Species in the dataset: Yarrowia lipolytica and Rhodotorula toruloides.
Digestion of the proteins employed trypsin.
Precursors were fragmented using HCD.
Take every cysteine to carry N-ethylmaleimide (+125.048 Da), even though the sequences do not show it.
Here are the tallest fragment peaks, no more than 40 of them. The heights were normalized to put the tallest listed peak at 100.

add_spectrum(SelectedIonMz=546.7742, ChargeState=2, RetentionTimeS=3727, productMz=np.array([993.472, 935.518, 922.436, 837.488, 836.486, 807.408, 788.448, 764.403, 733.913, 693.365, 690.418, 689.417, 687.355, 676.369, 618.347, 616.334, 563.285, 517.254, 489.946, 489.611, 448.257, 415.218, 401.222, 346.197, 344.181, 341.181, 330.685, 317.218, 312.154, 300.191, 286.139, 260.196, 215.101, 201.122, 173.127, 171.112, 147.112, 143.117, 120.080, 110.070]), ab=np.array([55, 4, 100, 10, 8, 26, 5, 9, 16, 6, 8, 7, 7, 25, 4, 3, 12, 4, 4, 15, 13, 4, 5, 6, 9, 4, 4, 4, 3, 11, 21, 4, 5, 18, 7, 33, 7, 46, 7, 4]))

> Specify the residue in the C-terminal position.
Lysine, i.e. K.

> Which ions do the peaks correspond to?
- 143.117: a2
- 147.112: y1
- 171.112: b2
- 260.196: y2
- 286.139: b3
- 300.191: y3-NH3
- 317.218: y3
- 448.257: y4
- 563.285: y5
- 676.369: y6
- 807.408: y7
- 922.436: y8
- 993.472: y9

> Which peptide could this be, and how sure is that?
VADMLDMGIK 99%